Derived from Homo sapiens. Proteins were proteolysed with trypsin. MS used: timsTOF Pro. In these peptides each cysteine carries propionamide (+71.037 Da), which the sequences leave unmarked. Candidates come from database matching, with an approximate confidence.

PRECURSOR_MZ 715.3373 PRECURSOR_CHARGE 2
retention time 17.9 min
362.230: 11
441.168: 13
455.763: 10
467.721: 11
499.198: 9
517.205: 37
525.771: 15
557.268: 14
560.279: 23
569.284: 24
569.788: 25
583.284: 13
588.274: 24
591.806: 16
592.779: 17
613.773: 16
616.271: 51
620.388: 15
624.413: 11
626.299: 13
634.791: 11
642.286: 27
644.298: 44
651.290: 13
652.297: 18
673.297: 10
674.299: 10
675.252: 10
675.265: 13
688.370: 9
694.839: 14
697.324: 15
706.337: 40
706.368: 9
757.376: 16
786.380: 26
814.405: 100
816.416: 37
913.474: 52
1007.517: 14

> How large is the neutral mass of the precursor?
1428.660 Da [(m/z − 1.00728) × 2].

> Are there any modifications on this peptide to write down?
No.

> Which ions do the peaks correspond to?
[(557.268, "y5"), (644.298, "y6 +S"), (757.376, "y7 +I"), (814.405, "y8 +G"), (913.474, "y9 +V"), (525.771, "y10++ +H"), (569.284, "y11++ +S"), (517.205, "b4"), (616.271, "b5 +V"), (673.297, "b6 +G"), (786.380, "b7 +I"), (613.773, "b11++"), (642.286, "b12++ +G"), (560.279, "y11-H2O++"), (499.198, "b4-H2O"), (588.274, "a5"), (706.337, "p-H2O++"), (569.788, "y11++ M+1")]

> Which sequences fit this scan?
YESHVGISSHEGK
How sure: 99%

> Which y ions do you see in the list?
y5, y6, y7, y8, y9, y10 and y11.

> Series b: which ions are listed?
b4, b5, b6, b7, b11 and b12.

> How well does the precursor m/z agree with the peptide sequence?
Compared with the calculated m/z (715.3390), the error amounts to -2.3 ppm.

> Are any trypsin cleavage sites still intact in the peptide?
The peptide contains none.